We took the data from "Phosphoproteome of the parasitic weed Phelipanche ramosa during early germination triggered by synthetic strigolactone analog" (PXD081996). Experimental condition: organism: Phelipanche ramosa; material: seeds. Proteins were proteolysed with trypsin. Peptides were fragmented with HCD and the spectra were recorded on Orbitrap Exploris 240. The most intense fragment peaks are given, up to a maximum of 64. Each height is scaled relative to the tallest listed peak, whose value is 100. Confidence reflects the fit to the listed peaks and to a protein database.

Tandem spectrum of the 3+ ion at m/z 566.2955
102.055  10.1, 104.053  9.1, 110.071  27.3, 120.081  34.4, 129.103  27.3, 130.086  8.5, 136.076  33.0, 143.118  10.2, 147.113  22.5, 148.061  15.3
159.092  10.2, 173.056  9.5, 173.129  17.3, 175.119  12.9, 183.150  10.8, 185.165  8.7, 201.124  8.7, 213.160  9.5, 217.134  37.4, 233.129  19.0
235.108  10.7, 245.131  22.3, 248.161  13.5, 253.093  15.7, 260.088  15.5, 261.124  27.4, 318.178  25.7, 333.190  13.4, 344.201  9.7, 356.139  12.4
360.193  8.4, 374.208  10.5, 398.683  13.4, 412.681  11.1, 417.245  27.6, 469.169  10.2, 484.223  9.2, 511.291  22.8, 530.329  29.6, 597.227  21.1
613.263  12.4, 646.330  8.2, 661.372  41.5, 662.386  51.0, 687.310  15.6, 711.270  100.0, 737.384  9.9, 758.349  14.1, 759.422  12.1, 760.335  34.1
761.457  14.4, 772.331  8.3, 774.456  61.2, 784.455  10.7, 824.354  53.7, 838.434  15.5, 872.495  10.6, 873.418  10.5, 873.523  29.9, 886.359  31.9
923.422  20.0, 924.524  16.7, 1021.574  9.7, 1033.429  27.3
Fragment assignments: 147.113 (y1+), 318.178 (y3+), 417.245 (y4+), 530.329 (y5+), 661.372 (y6+), 774.456 (y7+), 873.523 (y8+), 253.093 (b2+), 469.169 (b4+), 597.227 (b5+), 711.270 (b6+), 356.139 (b6++), 824.354 (b7+), 412.681 (b7++), 923.422 (b8+), 129.103 (y1-H2O+), 130.086 (y1-NH3+), 185.165 (IV-CO internal), 213.160 (IV internal), 245.131 (IM internal), 344.201 (VIM internal), 104.053 (Imm-M), 110.071 (Imm-H)
Possible sequences:
1. DHTDQNIVIMLVGNK 99%
Monoisotopic mass: 1695.8614 Da
Share of listed intensity explained: 47%
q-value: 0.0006
Residues the ladder does not order: D1-H2, T3-D4, G13-N14